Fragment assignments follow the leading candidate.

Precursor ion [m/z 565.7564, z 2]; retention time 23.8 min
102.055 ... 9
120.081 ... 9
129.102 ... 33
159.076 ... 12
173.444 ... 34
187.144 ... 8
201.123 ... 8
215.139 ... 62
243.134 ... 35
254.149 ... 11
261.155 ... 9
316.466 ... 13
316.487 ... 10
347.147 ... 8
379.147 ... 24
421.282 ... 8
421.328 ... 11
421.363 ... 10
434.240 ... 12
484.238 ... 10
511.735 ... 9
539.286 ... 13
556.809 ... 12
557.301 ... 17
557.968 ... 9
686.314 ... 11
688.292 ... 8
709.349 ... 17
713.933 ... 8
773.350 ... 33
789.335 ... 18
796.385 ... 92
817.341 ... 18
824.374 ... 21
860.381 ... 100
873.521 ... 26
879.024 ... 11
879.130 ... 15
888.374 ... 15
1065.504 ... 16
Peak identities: immonium E = 102.06, a2 = 215.14, b2 = 243.13, y4 = 484.24, y6 = 688.29, y7 = 817.34, y8-CH4SO = 824.37, y8 = 888.37
Leading candidate: LEAEGM[Oxidation]SKSY (0.90)
Calculated monoisotopic mass: 1129.4961 Da; Matched intensity: 22%; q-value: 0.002; Taxon: Homo sapiens

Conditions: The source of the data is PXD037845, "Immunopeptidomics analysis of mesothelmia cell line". The sample was taken from Homo sapiens. Sample preparation did not include digestion with a protease. Tandem mass spectra were obtained on Orbitrap Fusion.